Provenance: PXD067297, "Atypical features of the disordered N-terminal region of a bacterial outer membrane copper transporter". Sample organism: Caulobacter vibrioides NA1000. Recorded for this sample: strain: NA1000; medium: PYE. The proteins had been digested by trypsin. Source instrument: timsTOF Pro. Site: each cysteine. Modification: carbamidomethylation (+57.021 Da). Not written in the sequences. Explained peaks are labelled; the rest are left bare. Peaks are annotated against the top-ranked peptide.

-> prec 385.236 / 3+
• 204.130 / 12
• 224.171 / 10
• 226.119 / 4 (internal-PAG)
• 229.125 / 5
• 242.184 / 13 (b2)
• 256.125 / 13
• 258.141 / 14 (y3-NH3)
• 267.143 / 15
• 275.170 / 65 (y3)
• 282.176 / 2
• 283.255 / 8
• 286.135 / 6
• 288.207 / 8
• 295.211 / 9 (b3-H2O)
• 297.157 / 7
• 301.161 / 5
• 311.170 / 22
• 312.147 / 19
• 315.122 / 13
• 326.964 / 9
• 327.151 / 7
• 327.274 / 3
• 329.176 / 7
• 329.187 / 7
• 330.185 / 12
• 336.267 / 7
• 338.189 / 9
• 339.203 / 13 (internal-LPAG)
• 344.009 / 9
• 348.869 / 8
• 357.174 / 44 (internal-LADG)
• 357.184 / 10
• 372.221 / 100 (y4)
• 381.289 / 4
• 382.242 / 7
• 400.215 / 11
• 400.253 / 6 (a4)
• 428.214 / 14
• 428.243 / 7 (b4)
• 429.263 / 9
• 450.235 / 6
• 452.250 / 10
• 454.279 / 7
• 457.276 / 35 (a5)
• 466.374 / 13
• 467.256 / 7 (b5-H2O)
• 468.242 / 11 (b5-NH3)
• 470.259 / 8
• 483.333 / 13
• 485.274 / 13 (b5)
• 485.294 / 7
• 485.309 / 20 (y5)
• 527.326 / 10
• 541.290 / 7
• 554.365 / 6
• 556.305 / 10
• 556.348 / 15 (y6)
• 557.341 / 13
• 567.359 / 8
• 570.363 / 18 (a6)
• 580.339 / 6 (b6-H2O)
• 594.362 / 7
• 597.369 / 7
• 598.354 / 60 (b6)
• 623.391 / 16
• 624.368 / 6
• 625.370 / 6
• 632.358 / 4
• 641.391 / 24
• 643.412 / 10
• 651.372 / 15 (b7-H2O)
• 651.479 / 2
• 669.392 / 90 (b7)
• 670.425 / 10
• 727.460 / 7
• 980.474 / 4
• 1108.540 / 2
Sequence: KLADGLALPAGK - high
PTMs: none
Theoretical neutral mass: 1152.6867 Da
Backbone bonds with an ion: 7 of 11
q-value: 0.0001
Protein match: Copper(I)-binding protein (CCNA_03617, A0A0H3CFF5)
Residues: 83-94
Species: Caulobacter vibrioides
Neutral mass: 1152.686 Da